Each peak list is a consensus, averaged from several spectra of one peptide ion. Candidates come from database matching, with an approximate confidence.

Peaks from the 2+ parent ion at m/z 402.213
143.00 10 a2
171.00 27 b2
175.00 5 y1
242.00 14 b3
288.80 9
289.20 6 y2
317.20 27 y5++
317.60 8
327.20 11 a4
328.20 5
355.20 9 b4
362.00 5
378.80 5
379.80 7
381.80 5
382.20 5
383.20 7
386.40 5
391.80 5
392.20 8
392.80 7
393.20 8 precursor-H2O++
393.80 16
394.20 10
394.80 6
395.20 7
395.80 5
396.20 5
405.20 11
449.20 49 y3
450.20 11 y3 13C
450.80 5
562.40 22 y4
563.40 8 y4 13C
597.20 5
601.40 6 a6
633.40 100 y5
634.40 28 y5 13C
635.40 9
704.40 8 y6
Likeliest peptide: VAALC(cam)NR, almost certain
PTMs: carbamidomethylation on C5 | Cleavages seen: 6 of 6 | Residues whose order the peaks leave open: none

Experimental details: Material from Danio rerio was analysed. Fragmentation | CID. Fragment m/z values are accurate only to about 0.5.